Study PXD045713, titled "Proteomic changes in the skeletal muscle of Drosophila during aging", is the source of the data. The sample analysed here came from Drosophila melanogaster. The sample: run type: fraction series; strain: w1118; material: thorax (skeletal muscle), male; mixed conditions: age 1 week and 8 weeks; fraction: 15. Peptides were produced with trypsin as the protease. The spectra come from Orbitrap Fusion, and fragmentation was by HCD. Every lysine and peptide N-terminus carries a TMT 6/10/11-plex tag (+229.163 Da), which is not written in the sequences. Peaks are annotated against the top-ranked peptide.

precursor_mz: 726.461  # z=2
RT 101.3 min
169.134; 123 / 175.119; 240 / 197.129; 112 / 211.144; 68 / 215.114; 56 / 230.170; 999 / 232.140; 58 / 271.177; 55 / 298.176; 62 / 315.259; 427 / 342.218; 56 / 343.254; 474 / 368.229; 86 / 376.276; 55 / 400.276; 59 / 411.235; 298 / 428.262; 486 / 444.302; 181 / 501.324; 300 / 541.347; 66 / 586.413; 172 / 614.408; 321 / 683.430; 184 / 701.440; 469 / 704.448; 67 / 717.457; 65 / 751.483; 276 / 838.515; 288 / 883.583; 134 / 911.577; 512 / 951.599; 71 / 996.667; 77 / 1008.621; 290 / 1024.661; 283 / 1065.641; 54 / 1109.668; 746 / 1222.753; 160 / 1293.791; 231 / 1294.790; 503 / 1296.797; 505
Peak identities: 175.119: y1 +R, 232.140: y2 +G, 428.262: y4 +PV, 541.347: y5 +I, 751.483: y7 +PL, 838.515: y8 +S, 951.599: y9 +I, 1008.621: y10 +G, 1109.668: y11 +T, 343.254: b1 +I, 444.302: b2 +T, 501.324: b3 +G, 614.408: b4 +I, 701.440: b5 +S, 911.577: b7 +PL, 1024.661: b8 +I, 215.114: y2-NH3, 411.235: y4-NH3, 683.430: b5-H2O, 315.259: a1, 586.413: a4, 883.583: a7, 996.667: a8, 717.457: parent-H2O(2+), 169.134: internal-PV-CO, 197.129: internal-PV, 211.144: internal-PL, 298.176: internal-ISP, 230.170: cleaved tag
Best candidate: ITGISPLIPVGR
Confidence: secure, 99%
Alternatives: none
Elemental formula: C64[13C]4H119N16[15N]O17; Calculated mass: 1450.9074 Da; Matched intensity: 81%; Cleavages seen: 9 of 11; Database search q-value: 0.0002; Protein match: Acyltransferase (Dmel\CG1941, Q7JYK2); Residues: 270-281; Species: Drosophila melanogaster; Order taken from the database: P6-L7, P9-V10